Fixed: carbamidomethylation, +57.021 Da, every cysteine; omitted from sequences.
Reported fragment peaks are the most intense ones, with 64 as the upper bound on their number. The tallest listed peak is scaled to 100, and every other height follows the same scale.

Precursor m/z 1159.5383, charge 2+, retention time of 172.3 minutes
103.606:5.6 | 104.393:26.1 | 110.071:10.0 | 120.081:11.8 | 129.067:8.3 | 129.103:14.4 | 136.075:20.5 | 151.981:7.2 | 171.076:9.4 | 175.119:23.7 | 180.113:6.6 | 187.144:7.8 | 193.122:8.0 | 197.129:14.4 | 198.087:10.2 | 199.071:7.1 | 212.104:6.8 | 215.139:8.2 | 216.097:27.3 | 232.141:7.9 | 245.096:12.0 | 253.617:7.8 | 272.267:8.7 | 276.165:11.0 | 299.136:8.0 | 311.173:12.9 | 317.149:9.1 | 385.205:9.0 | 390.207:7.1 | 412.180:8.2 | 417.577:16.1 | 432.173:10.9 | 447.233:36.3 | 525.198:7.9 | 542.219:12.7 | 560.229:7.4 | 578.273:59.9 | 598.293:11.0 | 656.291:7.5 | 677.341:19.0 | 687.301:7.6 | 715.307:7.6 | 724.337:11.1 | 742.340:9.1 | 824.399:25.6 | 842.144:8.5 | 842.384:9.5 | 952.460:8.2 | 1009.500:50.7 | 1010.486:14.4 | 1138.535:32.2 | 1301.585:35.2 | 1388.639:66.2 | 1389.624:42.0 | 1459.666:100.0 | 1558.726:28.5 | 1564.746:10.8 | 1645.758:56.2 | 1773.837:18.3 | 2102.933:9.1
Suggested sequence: ITNTDGASVASYEGQFVMGNTR
Certainty: firm, 99%
Chemical formula: C97H152N28O36S; Calculated mass: 2317.0645 Da; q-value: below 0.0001; Source protein: TldD/PmbA family protein (L490_4180, A0ABR4RII5); Taxon: Bordetella bronchiseptica
Assigned peaks:
175.119  y1
276.165  y2
390.207  y3
447.233  y4
578.273  y5
677.341  y6
824.399  y7
952.460  y8
1009.500  y9
1138.535  y10
1301.585  y11
1388.639  y12
1459.666  y13
1558.726  y14
1645.758  y15
1773.837  y17
215.139  b2
197.129  b2-18
311.173  b3-18
656.291  b7-17
742.340  b8-18
842.384  b9-17
187.144  a2
129.067  int(GA)
198.087  int(TN-18)
216.097  int(TN)
432.173  int(TNTD)
120.081  F immonium
136.075  Y immonium

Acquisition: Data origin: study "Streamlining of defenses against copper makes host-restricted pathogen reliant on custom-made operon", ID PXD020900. Sample from Bordetella bronchiseptica. Sample details: material: cells; medium: Stainer-Scholte medium. Digestion enzyme: trypsin. Mass spectrometer: Q Exactive.